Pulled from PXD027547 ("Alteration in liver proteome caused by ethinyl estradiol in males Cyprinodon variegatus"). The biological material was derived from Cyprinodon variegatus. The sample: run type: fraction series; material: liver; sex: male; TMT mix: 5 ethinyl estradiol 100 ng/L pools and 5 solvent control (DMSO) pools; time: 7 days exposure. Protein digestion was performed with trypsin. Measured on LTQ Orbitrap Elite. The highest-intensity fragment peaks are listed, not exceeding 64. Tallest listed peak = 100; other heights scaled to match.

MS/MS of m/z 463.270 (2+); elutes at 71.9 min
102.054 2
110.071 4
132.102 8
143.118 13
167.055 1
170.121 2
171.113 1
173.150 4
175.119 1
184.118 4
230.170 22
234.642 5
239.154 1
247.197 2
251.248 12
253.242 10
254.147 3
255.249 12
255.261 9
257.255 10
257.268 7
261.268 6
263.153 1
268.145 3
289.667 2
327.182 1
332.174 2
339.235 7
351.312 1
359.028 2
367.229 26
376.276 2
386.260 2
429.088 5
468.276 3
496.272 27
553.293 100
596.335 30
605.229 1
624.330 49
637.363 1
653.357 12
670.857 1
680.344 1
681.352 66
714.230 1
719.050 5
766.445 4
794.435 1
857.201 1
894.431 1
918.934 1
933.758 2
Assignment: [+229.1629]-HEGAGIL, 95%
PTMs: a TMT 6/10/11-plex tag on the N-terminus
Chemical formula: C38[13C]4H69N10[15N]O12
Intensity explained: 75%
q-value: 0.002
Observed mass: 924.525 Da
Peaks accounted for:
102.054 → immonium E
110.071 → immonium H
132.102 → y1
143.118 → internal-GI-CO
171.113 → internal-GI
230.170 → tag ion
332.174 → b5-H2O++
339.235 → a1
367.229 → b1
468.276 → a2
496.272 → b2
553.293 → b3
596.335 → a4
624.330 → b4
653.357 → a5
681.352 → b5
766.445 → a6
794.435 → b6